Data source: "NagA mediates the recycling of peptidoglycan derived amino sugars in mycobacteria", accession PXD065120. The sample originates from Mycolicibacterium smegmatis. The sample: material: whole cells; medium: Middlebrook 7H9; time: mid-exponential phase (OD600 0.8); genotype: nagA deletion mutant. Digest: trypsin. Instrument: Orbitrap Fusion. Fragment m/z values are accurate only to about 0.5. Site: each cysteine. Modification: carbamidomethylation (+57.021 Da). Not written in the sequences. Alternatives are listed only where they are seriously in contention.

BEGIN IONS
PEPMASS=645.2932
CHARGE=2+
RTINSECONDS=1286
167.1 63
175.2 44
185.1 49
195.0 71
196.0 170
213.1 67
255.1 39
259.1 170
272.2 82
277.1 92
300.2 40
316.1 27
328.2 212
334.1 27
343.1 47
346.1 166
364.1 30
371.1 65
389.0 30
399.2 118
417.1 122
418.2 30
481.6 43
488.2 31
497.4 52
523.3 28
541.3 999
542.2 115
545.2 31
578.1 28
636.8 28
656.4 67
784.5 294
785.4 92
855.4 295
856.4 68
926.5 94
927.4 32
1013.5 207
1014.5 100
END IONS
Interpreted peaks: y1 +R = 175.2; y2 +P = 272.2; y3 +A = 343.1; y5 +PT = 541.3; y6 +D = 656.4; y8 +GA = 784.5; y9 +A = 855.4; y10 +A = 926.5; y11 +S = 1013.5; b2 +EM[Oxidation] = 277.1; b3 +S = 364.1; y5-18 = 523.3; b2-18 = 259.1; b3-18 = 346.1; b4-18 = 417.1; b5-18 = 488.2; b6-18 = 545.2; y5 13C = 542.2; y8 13C = 785.4; y9 13C = 856.4; y10 13C = 927.4; y11 13C = 1014.5
Peptide candidates:
- EM[Oxidation]SAAGADPTAPR [99%]
Elemental formula: C51H84N16O21S
Share of listed intensity explained: 73%
Bonds covered: 9 of 12
Source protein: Ferritin BfrB (bfrB, A0R647)
Protein's organism: Mycolicibacterium smegmatis
Precursor neutral mass: 1288.572 Da